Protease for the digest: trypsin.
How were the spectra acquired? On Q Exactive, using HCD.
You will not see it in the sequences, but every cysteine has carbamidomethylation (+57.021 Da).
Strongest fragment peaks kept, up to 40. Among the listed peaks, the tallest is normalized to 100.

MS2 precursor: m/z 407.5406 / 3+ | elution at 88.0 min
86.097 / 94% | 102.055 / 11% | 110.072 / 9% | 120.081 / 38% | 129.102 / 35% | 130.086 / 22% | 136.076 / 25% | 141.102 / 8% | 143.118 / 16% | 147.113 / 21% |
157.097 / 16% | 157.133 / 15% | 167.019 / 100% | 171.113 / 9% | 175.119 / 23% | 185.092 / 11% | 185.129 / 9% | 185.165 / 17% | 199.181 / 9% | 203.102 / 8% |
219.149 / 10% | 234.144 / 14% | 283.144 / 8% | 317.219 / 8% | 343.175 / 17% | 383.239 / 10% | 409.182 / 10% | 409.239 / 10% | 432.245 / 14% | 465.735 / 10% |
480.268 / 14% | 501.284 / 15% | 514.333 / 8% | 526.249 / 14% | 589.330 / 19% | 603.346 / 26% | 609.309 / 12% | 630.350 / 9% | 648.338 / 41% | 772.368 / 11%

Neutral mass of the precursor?
The value is 1219.600 Da, the product of (m/z − 1.00728) and 3.

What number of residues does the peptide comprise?
The peptide has 10 residues.

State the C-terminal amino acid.
Residue: arginine (R).

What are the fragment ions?
175.119 is y1, 480.268 is y4, 609.309 is y5, 772.368 is y6, 203.102 is b2, 185.092 is b2-H2O, 102.055 is imm. E, 110.072 is imm. H, 120.081 is imm. F, 136.076 is imm. Y

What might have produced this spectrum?
TTVFYEAPHR
How sure: secure

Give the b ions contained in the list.
b2.